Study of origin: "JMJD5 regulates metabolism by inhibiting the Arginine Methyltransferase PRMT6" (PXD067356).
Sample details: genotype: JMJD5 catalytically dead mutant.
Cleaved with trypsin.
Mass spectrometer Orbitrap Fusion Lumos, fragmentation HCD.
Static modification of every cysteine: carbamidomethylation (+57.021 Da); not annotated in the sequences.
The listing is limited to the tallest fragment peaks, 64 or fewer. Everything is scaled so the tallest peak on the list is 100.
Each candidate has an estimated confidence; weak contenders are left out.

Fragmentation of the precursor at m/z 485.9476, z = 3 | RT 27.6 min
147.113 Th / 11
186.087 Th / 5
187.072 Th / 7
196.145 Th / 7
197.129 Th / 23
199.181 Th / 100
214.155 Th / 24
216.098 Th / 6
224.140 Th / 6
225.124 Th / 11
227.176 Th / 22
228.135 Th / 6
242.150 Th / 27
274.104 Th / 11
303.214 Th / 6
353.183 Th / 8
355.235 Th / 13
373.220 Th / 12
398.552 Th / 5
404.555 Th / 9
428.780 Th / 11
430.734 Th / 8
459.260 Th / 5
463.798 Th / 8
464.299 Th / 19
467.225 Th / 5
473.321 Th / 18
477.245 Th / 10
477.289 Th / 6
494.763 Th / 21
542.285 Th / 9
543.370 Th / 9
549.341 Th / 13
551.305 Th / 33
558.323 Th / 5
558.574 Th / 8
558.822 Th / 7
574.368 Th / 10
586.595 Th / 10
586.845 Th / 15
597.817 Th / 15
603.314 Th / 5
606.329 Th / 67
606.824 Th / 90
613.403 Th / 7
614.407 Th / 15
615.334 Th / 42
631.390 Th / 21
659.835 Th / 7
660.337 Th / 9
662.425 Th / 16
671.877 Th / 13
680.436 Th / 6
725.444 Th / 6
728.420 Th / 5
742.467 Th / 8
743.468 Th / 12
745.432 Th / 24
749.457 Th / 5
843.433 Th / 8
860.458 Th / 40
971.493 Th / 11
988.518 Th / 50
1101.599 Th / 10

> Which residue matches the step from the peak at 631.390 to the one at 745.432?
The difference is 114.042, which corresponds to asparagine (N), residue mass 114.043.

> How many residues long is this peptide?
A total of 13 residues.

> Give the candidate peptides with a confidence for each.
* LIQIQDNGTGIRK, probability 0.99

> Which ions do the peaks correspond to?
199.181  a2
606.824  y11-NH3²⁺
606.329  y11-H2O²⁺
988.518  y9
615.334  y11²⁺
860.458  y8
551.305  y10²⁺
242.150  int(IQ)
214.155  int(IQ-CO)
745.432  y7
227.176  b2
494.763  y9²⁺
631.390  y6
473.321  y4
355.235  b3
671.877  y12²⁺
373.220  y7²⁺
147.113  y1
971.493  y9-NH3
1101.599  y10
574.368  y5
843.433  y8-NH3
430.734  y8²⁺
303.214  y2
216.098  int(GTG)
728.420  parent²⁺

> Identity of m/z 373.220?
For m/z 373.220, the assignment is y7²⁺: the last 7 residues (NGTGIRK), charge 2+.